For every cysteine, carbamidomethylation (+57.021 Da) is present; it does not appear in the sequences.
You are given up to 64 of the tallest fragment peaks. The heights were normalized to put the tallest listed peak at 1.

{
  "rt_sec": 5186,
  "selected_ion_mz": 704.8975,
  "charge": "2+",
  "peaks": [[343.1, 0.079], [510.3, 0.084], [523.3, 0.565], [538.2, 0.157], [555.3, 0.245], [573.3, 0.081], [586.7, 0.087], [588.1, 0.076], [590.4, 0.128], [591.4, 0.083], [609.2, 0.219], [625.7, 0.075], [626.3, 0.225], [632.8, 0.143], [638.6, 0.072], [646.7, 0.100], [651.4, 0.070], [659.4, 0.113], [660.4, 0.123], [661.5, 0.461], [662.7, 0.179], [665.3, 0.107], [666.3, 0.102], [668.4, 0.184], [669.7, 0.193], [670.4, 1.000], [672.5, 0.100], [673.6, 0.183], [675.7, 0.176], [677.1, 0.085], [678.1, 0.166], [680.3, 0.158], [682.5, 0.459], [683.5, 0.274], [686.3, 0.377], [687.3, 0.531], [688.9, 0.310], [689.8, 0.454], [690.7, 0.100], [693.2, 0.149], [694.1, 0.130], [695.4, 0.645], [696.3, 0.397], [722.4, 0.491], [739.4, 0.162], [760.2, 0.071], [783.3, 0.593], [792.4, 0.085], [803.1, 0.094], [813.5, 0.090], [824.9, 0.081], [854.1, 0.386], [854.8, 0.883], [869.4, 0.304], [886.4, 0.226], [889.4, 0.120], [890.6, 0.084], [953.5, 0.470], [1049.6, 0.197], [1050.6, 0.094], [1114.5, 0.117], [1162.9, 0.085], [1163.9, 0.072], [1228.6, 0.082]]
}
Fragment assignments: 343.1: b3, 523.3: y4, 555.3: b5, 626.3: b6, 670.4: y5, 722.4: b7-NH3, 739.4: b7, 783.3: y6, 869.4: b8-NH3, 886.4: b8, 953.5: y8, 1049.6: y9-NH3, 1050.6: y9-NH3 13C, 1114.5: b10, 1228.6: b11
Sequences that fit:
- LDNLVAIFDINR(+6) (99%)
Intensity explained: 34%
Neutral mass: 1407.780 Da
Order not fixed by the main ion series: L1-N3, D9-I10

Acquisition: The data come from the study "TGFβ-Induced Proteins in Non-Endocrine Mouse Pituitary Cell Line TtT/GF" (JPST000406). Sample source (organism): Mus musculus. The proteins had been digested by trypsin. Mass spectrometer: LTQ Orbitrap. Low-resolution MS/MS; allow 0.5 m/z on fragment masses.